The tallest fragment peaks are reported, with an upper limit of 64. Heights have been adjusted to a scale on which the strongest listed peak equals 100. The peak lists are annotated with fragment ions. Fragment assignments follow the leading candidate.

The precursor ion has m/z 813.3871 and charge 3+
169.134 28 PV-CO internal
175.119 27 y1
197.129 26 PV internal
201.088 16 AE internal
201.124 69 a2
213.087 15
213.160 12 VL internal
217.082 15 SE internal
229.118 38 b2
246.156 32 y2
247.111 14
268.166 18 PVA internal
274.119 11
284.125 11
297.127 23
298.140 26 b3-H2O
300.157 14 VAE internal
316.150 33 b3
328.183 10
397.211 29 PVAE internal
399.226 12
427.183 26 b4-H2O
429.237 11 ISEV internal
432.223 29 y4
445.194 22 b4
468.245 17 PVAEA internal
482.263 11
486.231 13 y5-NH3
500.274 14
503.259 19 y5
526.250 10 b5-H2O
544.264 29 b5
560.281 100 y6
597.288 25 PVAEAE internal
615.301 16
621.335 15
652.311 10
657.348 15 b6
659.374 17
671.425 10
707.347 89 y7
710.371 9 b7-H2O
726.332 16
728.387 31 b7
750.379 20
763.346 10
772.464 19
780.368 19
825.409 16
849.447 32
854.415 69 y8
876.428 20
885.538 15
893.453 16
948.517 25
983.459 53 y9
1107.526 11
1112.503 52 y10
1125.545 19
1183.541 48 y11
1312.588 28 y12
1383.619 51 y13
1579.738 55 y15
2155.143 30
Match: DISEVLAMPVAEAEEFFGAGEAR
Probability correct: 99%
Elemental formula: C107H164N26O37S; Monoisotopic mass: 2437.1471 Da; Explained intensity: 72%; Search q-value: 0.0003; Source protein: UvrABC system protein A (uvrA2, A0ABY3Z1G7); Observed mass: 2437.139 Da

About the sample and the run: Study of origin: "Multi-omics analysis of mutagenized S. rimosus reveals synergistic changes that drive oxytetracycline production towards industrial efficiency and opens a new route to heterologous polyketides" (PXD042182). Source organism: Streptomyces rimosus subsp. rimosus. The proteins underwent trypsin digestion. Mass spectrometer used: Q Exactive HF. Where isotope peaks gave a fragment's charge, it was converted to its singly charged m/z.